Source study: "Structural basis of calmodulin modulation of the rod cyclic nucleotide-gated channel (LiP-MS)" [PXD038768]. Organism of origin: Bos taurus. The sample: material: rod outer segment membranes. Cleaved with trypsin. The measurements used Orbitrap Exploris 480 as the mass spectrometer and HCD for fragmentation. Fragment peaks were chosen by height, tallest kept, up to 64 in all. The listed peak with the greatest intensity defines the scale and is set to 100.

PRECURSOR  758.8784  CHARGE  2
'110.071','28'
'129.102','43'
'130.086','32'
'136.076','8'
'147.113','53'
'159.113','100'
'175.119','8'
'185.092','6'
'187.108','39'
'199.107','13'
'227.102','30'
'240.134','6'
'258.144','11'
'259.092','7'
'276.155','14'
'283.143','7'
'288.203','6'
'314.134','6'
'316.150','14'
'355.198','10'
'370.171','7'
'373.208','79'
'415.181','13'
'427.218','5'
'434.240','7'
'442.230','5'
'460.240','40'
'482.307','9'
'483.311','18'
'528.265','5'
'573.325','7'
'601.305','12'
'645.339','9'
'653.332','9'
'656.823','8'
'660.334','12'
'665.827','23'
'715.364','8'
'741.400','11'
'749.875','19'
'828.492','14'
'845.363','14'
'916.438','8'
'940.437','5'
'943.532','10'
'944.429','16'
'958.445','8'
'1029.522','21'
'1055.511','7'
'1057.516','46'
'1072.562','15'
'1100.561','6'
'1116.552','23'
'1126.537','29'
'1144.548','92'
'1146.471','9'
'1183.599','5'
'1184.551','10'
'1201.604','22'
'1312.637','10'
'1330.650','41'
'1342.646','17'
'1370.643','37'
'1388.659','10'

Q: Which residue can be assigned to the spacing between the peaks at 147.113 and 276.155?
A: Observed difference: 129.042. Matching residue: glutamate (E). Residue mass: 129.043.

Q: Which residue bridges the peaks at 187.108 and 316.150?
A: Between the peaks lies a gap of 129.042, matching glutamate (E), for which the residue mass is 129.043.

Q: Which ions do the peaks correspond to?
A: 129.102 y1-H2O | 130.086 y1-NH3 | 147.113 y1 | 159.113 a2 | 185.092 int SP | 187.108 b2 | 199.107 int PE-CO | 227.102 int PE | 258.144 y2-H2O | 259.092 int EE | 276.155 y2 | 314.134 int SPE | 316.150 b3 | 355.198 y3-H2O | 373.208 y3 | 427.218 int LSPE | 442.230 y4-H2O | 460.240 y4 | 573.325 y5 | 601.305 y10²⁺ | 656.823 y11-H2O²⁺ | 665.827 y11²⁺ | 715.364 y12²⁺ | 749.875 parent-H2O²⁺ | 828.492 y7 | 845.363 b7 | 916.438 a8 | 944.429 b8 | 1029.522 a9 | 1057.516 b9 | 1072.562 y9 | 1116.552 a10 | 1126.537 b10-H2O | 1144.548 b10 | 1183.599 y10-H2O | 1201.604 y10 | 1312.637 y11-H2O | 1330.650 y11 | 1342.646 a12 | 1370.643 b12

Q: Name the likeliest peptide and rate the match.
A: SVEEEDRVLSPEK
Estimated confidence: very strong
Other contenders: n/a

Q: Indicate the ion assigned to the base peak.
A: That's a2 at m/z 159.113, in other words the first 2 residues (SV), charge 1+, minus CO.

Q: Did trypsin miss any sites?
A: Yes, 1: after R7.

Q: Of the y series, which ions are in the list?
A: y1, y2, y3, y4, y5, y7, y9, y10, y11 and y12.